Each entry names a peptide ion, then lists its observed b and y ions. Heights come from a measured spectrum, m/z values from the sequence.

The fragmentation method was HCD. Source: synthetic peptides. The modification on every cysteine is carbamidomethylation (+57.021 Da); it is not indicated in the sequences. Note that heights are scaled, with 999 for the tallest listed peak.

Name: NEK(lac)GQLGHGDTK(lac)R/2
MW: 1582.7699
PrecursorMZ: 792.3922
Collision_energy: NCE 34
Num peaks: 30
175.119 155 y1
244.093 101 b2
375.235 58 y2
393.199 34 y6++
421.709 34 y7++
444.209 387 b3
476.283 354 y3
478.251 41 y8++
497.241 23 b9++
501.230 81 b4
542.281 12 y9++
570.791 117 y10++
591.310 80 y4
629.289 87 b5
648.331 458 y5
670.849 309 y11++
735.371 58 y12++
742.373 42 b6
785.390 336 y6
799.394 22 b7
842.411 999 y7
936.453 53 b8
955.496 470 y8
993.475 17 b9
1083.554 131 y9
1108.502 58 b10
1140.576 842 y10
1209.549 15 b11
1340.692 194 y11
1409.666 12 b12

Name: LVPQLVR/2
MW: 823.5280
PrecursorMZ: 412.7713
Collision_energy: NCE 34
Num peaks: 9
175.119 381 y1
213.160 83 b2
274.187 56 y2
306.695 442 y5++
387.271 343 y3
438.271 30 b4
515.330 486 y4
612.383 999 y5
711.451 11 y6

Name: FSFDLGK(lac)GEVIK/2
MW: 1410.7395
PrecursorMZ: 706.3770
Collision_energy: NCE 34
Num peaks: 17
147.113 207 y1
235.108 452 b2
260.197 140 y2
359.265 130 y3
458.279 27 y8++
488.308 57 y4
497.203 171 b4
545.329 422 y5
610.287 15 b5
633.324 21 b11++
745.445 178 y6
802.467 999 y7
915.551 477 y8
1030.578 526 y9
1152.557 9 b10
1177.646 343 y10
1264.678 191 y11

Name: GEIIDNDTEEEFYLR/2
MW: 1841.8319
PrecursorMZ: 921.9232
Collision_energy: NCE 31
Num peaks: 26
175.119 228 y1
187.071 539 b2
288.203 164 y2
300.155 999 b3
413.239 68 b4
451.266 268 y3
528.266 50 b5
543.759 2 y8++
598.335 399 y4
601.272 1 y9++
727.377 187 y5
757.336 8 b7
772.349 3 y12++
828.891 1 y13++
856.420 190 y6
858.384 3 b8
985.463 202 y7
1086.510 322 y8
1116.469 10 b10
1201.537 244 y9
1315.580 267 y10
1430.607 595 y11
1543.691 195 y12
1555.643 1 b13
1656.775 8 y13
1668.728 4 b14

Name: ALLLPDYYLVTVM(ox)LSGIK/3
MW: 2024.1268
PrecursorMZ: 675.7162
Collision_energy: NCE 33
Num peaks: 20
147.113 210 y1
185.128 969 b2
260.197 68 y2
298.213 999 b3
317.218 197 y3
382.223 104 y7++
404.250 238 y4
411.297 72 b4
432.747 51 y8++
517.334 230 y5
664.370 500 y6
763.438 378 y7
786.440 130 b7
864.468 976 y15++
864.486 976 y8
949.503 228 b8
963.554 612 y9
1076.638 297 y10
1239.702 117 y11
1402.765 61 y12

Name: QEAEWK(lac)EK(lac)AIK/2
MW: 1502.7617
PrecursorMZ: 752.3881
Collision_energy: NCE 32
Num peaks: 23
147.113 999 y1
258.108 517 b2
260.197 306 y2
329.146 252 b3
331.234 210 y3
430.758 102 y6++
458.188 44 b4
487.217 15 b7++
523.798 253 y7++
531.350 255 y4
587.275 50 b8++
622.793 31 b9++
644.267 17 b5
660.393 637 y5
688.359 352 y10++
860.509 905 y6
973.426 35 b7
1046.588 718 y7
1173.542 9 b8
1175.631 431 y8
1244.579 15 b9
1246.668 299 y9
1375.710 67 y10

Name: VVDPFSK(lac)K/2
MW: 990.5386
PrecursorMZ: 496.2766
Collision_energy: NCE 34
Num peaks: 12
147.113 102 y1
199.144 277 b2
314.171 97 b3
339.695 203 y5++
347.229 165 y2
397.208 32 y6++
411.224 15 b4
434.261 305 y3
581.329 219 y4
678.382 999 y5
793.409 445 y6
892.477 120 y7

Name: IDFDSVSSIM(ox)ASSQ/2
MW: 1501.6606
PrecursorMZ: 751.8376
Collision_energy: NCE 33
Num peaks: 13
147.076 914 y1
229.118 431 b2
234.108 999 y2
321.140 162 y3
376.187 71 b3
392.178 104 y4
491.214 156 b4
539.213 235 y5
578.246 100 b5
652.297 56 y6
677.314 97 b6
826.361 61 y8
851.378 52 b8

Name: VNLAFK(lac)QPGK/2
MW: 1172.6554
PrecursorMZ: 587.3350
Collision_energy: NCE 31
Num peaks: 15
147.113 348 y1
204.134 129 y2
214.119 999 b2
301.187 784 y3
327.203 346 b3
388.719 119 y6++
398.240 50 b4
429.246 191 y4
514.282 20 b9++
629.362 106 y5
776.430 918 y6
847.467 458 y7
960.551 270 y8
970.536 22 b8
1074.594 75 y9

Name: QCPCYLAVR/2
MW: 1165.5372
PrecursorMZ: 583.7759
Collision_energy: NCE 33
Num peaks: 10
175.119 403 y1
274.187 41 y2
289.096 142 b2
345.224 107 y3
439.731 178 y7++
458.309 109 y4
621.372 197 y5
781.403 190 y6
878.455 999 y7
893.364 61 b7

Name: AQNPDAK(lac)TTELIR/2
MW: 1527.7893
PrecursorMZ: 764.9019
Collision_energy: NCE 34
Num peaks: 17
175.119 167 y1
200.103 502 b2
288.203 39 y2
314.146 158 b3
401.287 80 y3
530.330 29 y4
597.263 20 b6
608.333 271 y10++
631.377 143 y5
665.354 16 y11++
732.425 366 y6
797.379 24 b7
932.541 261 y7
1003.578 441 y8
1118.605 193 y9
1215.658 999 y10
1329.701 333 y11